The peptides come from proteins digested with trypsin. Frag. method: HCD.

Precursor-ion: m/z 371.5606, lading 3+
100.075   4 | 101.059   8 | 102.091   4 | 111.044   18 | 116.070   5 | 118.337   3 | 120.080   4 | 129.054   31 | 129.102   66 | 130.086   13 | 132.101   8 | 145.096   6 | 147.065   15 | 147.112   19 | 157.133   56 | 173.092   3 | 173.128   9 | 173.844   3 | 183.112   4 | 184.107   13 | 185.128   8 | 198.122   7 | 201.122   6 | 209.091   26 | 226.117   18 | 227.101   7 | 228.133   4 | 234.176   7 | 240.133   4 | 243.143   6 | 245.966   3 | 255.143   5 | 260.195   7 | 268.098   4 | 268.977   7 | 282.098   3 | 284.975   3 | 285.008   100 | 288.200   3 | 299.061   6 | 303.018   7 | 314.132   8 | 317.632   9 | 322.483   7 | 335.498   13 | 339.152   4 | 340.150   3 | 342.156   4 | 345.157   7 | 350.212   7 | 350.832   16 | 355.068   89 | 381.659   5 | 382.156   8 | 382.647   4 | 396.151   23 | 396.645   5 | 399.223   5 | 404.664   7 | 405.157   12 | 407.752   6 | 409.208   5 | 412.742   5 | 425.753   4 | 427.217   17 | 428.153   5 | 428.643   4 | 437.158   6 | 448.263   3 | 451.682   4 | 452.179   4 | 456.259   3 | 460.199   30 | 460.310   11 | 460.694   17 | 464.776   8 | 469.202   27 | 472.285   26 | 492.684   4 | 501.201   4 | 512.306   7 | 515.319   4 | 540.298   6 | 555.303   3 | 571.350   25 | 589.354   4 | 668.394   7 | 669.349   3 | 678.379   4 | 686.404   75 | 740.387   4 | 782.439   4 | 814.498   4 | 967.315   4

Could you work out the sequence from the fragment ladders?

The precursor ion at m/z 371.5606 carries charge 3+, so its neutral mass is 1111.660 Da.

With water plus a proton (19.018) as the starting point, the y ladder from the C-terminus reads:
y1 147.112: +128.094 = K
y2 260.195: +113.083 = L/I
y4 460.310: +200.115 = perhaps L/I + S, or T + V (order unknown)
y5 589.354: +129.044 = E
y6 686.404: +97.050 = P
y7 814.498: +128.094 = K
Difference between MH+ and the last y ion: 298.17 = a gap of unknown composition

Starting from a proton (1.007), the b series reads from the N-terminus:
b2 185.128: +184.121 = perhaps A + L/I (order unknown)
b? 740.387: +555.259 = a gap of unknown composition
From the last b ion to the whole peptide (MH+, less water): 354.27 = a gap of unknown composition

Across the two ladders, b 185.128 to the complement of y 814.498: 114.05 = N
Across the two ladders, b 740.387 to the complement of y 460.310: 87.02 = S
Across the two ladders, b 740.387 to the complement of y 260.195: 113.09 = L/I

What the steps support is <gap 184.121>NKPESLLK; they leave the rest open. L is written for L/I.

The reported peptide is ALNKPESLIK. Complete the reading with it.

184.121 Da is AL, whose residues add up to 184.121.
Its calculated mass is 1111.660 Da, and the precursor gives 1111.660.

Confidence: near certain
Labelled peaks: 129.102 [y1-H2O+], 130.086 [y1-NH3+], 147.112 [y1+], 157.133 [a2+], 185.128 [b2+], 260.195 [y2+], 314.132 [int PES], 407.752 [y7++], 427.217 [int PESL], 456.259 [y8-NH3++], 460.310 [y4+], 464.776 [y8++], 512.306 [y9-H2O++], 540.298 [int PESLI], 589.354 [y5+], 668.394 [y6-H2O+], 686.404 [y6+], 740.387 [b7+], 814.498 [y7+]